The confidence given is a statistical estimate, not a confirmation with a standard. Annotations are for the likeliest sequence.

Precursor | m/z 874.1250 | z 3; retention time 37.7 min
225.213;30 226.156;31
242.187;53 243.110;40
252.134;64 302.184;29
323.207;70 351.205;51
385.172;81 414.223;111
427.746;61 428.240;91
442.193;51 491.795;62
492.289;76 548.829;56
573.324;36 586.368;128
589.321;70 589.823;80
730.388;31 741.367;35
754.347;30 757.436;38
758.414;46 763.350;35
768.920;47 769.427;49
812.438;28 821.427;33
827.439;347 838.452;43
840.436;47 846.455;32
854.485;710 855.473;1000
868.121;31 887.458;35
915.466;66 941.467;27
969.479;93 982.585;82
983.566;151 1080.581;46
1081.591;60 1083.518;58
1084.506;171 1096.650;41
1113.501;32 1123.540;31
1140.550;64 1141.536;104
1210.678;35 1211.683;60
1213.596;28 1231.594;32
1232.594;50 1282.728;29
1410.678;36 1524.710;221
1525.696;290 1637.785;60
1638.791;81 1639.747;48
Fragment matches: 586.368 (y5) | 351.205 (y6^2) | 758.414 (y7) | 855.473 (y8) | 428.240 (y8^2) | 983.566 (y9) | 492.289 (y9^2) | 1096.650 (y10) | 548.829 (y10^2) | 1211.683 (y11) | 1282.728 (y12) | 769.427 (y15^2) | 741.367 (b7) | 840.436 (b8) | 969.479 (b9) | 1083.518 (b10) | 1140.550 (b11) | 1524.710 (b15) | 1637.785 (b16) | 838.452 (y8-NH3) | 754.347 (b15-NH3^2) | 812.438 (a8) | 868.121 (parent-H2O^3) | 226.156 (internal KP) | 242.187 (internal IK) | 243.110 (internal NQ) | 385.172 (internal PTAD) | 1638.791 (b16+i)
Sequence: GLNQGDRVENGPTADIKPGN(deam)NLALR
Confidence: 95%
Mods: deamidation on N20
Molecular formula: C109H182N36O39
Calculated monoisotopic mass: 2619.3365 Da
Error: +6.4 ppm
Matched intensity: 47%
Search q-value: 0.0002
Precursor neutral mass: 2619.353 Da
Stretches of unproven order: G1-R7, P12-T13, N21-R25

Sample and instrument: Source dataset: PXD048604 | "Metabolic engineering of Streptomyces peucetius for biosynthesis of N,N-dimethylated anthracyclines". Species sampled: Streptomyces peucetius subsp. caesius. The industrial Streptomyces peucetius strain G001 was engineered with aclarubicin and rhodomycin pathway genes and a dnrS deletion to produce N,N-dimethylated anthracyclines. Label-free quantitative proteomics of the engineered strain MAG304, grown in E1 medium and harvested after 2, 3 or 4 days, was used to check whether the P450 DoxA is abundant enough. Protease for the digest: trypsin. Recorded with HCD fragmentation (instrument: Q Exactive HF).